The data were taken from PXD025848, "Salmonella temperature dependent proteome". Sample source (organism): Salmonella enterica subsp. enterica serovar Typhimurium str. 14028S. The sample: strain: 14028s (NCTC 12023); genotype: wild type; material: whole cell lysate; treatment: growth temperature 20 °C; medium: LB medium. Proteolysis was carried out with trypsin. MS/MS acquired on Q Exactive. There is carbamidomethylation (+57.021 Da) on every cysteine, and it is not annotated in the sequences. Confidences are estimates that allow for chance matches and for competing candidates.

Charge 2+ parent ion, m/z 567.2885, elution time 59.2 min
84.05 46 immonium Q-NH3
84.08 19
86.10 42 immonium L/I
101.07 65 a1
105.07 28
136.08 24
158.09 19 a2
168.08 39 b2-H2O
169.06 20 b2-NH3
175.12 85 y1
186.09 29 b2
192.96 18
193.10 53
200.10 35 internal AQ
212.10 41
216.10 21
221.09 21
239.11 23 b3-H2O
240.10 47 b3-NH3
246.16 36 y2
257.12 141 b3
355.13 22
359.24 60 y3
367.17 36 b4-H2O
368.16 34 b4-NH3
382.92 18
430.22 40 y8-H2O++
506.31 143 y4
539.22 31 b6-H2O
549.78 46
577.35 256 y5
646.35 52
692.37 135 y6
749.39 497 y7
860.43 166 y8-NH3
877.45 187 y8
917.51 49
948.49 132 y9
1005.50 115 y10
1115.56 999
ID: QGAQGDAFLAR
How sure: 99%
PTMs: none; Molecular formula: C48H76N16O16; Matched intensity: 64%; Bonds covered: 10 of 10; Residues whose order the peaks leave open: none